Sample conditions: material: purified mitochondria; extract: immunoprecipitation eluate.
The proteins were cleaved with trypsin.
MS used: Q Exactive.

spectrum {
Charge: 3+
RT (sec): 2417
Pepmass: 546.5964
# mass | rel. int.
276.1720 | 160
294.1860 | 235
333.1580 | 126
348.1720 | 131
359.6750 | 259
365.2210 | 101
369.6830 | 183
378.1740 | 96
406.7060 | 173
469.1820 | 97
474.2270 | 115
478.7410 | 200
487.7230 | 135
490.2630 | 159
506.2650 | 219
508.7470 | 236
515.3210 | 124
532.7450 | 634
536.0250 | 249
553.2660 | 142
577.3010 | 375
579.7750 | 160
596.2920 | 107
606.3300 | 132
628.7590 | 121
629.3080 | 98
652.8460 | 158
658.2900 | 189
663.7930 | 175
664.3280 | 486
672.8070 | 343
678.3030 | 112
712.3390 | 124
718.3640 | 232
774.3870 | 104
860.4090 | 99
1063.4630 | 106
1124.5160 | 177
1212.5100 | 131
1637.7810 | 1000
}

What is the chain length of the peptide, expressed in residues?
It contains 14 residues.

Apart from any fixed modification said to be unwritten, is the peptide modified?
Yes, namely deamidation on N1.

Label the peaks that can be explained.
276.1720: y2-H2O
294.1860: y2
487.7230: b8^2
506.2650: y4
577.3010: y5
596.2920: y10^2
652.8460: y11^2
663.7930: b12-H2O^2
664.3280: y6
672.8070: b12^2
712.3390: b6
718.3640: y12^2
1637.7810: parent

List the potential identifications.
N[Deamidated]SMLKHDFSAPDFK
Confidence in the match: 95%

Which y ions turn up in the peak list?
y2, y4, y5, y6, y10, y11 and y12.

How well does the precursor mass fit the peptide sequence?
theoretical_mz=546.5925; error=+7.2 ppm.

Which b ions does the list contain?
b6, b8 and b12.

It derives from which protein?
Uncharacterized protein (CHLRE_01g007850v5, A8JCW1), residues 122 to 135.